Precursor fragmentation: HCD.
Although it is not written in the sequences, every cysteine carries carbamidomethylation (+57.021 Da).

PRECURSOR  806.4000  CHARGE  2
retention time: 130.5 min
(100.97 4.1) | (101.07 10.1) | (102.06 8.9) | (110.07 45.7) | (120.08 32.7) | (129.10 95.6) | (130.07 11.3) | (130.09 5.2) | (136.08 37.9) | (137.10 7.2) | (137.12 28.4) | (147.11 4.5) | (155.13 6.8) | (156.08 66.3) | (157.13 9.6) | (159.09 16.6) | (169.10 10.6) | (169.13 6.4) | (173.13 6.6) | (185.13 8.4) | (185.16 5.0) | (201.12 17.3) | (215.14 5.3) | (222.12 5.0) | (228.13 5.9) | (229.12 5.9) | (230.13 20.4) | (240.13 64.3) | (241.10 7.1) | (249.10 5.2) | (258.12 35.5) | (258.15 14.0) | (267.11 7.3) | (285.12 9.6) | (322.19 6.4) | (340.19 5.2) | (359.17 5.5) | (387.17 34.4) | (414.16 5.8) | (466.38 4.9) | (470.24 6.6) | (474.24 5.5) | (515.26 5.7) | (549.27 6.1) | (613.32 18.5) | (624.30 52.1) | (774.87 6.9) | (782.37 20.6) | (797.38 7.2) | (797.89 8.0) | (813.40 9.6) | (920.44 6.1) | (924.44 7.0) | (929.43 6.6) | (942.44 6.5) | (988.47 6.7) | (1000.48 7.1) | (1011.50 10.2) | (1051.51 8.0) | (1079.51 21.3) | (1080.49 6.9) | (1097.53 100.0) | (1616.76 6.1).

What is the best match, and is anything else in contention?
WAEKPAFGTPLEEH (90%)

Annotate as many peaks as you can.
[(156.08, "y(1)"), (285.12, "y(2)"), (414.16, "y(3)"), (624.30, "y(5)"), (782.37, "y(7)"), (929.43, "y(8)"), (1000.48, "y(9)"), (1097.53, "y(10)"), (549.27, "y(10) 2+"), (613.32, "y(11) 2+"), (258.12, "b(2)"), (387.17, "b(3)"), (515.26, "b(4)"), (988.47, "b(9)"), (267.11, "y(2)-H2O"), (1079.51, "y(10)-H2O"), (813.40, "b(7)-NH3"), (230.13, "a(2)"), (359.17, "a(3)"), (797.38, "prec-H2O 2+"), (797.89, "prec-NH3 2+"), (169.10, "int(PA)"), (240.13, "int(EK-H2O)"), (258.15, "int(EK)"), (340.19, "int(PLE)"), (102.06, "immonium E"), (110.07, "immonium H"), (120.08, "immonium F"), (159.09, "immonium W")]

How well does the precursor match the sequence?
Referenced to the computed m/z of 806.3937, the error is +7.8 ppm.

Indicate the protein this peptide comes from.
Rho GTPase-activating protein 17 (ARHGAP17, Q68EM7), residues 244 to 257.